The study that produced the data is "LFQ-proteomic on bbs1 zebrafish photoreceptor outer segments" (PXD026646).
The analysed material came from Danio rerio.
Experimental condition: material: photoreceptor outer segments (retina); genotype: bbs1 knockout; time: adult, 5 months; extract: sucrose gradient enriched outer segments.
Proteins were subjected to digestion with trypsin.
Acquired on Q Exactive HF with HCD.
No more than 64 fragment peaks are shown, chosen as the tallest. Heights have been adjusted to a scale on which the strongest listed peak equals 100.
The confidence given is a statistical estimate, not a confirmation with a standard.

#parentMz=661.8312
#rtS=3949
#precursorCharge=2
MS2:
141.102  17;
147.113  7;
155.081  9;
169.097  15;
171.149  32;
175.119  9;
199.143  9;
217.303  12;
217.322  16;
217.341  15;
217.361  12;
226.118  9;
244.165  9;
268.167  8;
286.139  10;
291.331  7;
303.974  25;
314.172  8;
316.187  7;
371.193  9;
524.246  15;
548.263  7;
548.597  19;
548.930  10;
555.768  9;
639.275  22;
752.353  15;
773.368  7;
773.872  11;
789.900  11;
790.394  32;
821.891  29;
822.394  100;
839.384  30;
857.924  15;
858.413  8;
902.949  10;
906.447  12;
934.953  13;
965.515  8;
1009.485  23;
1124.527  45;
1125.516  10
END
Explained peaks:
- 175.12: y1
- 524.25: y4
- 639.28: y5
- 752.35: y6
- 839.38: y7
- 1009.49: y9
- 1124.53: y10
- 199.14: b2
- 314.17: b3
- 371.19: b4
- 171.15: a2
- 286.14: int(DGL)
Peptide: VVDGLSIN[+0.9840]DFSR, 99%
PTMs: deamidation on N8 | Mass error: -2.7 ppm | Backbone bonds with an ion: 8 of 11 | Organism: Danio rerio